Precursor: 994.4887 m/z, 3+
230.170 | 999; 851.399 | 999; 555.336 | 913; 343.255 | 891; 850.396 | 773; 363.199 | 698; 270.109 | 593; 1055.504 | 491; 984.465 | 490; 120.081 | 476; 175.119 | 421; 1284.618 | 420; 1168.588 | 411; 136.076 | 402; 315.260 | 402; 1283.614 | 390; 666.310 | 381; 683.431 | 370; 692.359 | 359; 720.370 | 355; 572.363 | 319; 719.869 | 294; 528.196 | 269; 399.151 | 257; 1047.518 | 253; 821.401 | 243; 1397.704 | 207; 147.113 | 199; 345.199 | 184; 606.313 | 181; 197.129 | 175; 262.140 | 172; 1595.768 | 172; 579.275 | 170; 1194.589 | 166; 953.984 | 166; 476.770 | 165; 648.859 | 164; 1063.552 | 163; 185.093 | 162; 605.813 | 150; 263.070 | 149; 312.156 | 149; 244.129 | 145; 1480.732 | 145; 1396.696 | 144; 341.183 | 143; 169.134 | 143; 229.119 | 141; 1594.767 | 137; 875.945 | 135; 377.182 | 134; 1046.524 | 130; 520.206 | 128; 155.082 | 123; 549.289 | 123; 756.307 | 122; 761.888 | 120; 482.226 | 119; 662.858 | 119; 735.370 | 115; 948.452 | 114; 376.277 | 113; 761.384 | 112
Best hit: LPDK[TMT6plex]PGDEELDM[Oxidation]LDLAYELTDTSR [very likely, 95%]
Modifications: a TMT 6/10/11-plex tag on K4 and oxidation on M12 | Elemental formula: C125[13C]4H206N29[15N]O48S | Theoretical neutral mass: 2980.4426 Da | Intensity explained: 48% | Cleavages seen: 14 of 23 | Neutral mass: 2980.444 Da
Explained peaks:
mz,ion
136.076,Imm-Y
175.119,y1+
230.170,cleaved tag
270.109,int(PGD)
363.199,y3+
399.151,int(PGDE)
476.770,b7++
528.196,int(PGDEE)
579.275,y5+
605.813,b9++
606.313,b9++ iso1
683.431,b4+
692.359,y6+
719.869,b11++
720.370,b11++ iso1
821.401,y7+
984.465,y8+
1055.504,y9+
1168.588,y10+
1283.614,y11+
1284.618,y11+ iso1
1396.696,y12+
1397.704,y12+ iso1
1594.767,y14-CH4SO+
1595.768,y14-CH4SO+ iso1

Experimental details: Species of origin: Drosophila melanogaster. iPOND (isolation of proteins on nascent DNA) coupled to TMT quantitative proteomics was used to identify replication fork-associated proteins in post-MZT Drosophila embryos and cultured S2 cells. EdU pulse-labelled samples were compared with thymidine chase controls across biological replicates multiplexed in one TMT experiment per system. Sample details: extract: iPOND streptavidin pull-down of EdU-labelled nascent chromatin; multiplexed conditions: EdU pulse and thymidine chase replicates. Cleaved with trypsin. The peptide ions were fragmented by HCD.